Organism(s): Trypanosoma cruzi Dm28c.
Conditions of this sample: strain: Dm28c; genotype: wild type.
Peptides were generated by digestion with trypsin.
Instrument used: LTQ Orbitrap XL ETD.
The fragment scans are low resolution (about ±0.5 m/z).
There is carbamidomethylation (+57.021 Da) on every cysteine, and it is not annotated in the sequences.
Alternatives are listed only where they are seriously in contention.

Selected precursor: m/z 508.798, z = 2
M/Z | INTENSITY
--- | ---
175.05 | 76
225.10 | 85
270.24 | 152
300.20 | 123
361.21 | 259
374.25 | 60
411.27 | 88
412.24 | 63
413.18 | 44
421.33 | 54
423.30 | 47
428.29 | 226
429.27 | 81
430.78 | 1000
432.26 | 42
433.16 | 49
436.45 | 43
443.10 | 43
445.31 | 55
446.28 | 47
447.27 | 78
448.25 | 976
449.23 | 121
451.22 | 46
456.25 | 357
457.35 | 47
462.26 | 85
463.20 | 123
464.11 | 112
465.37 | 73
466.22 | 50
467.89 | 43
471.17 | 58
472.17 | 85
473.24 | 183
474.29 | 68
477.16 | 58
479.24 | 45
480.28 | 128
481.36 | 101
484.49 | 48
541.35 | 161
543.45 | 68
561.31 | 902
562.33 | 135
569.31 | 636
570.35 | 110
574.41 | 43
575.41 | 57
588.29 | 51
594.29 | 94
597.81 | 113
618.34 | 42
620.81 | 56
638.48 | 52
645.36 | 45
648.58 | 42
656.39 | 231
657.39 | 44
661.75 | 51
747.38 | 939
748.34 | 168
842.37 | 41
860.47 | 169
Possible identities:
- GVIWLSSVR (0.99)
Modifications: none
Molecular formula: C47H77N13O12
Explained intensity: 72%
Order taken from the database: S7-V8
Assignments: y1 at 175.05 | y4^2 at 225.10 | b3 at 270.24 | y3 at 361.21 | y6^2 at 374.25 | a4 at 428.29 | y7^2 at 430.78 | y4 at 448.25 | y4 isotope at 449.23 | b4 at 456.25 | b4 isotope at 457.35 | y8^2 at 480.28 | a5 at 541.35 | y5 at 561.31 | y5 isotope at 562.33 | b5 at 569.31 | b5 isotope at 570.35 | b6 at 656.39 | b6 isotope at 657.39 | y6 at 747.38 | y6 isotope at 748.34 | b8 at 842.37 | y7 at 860.47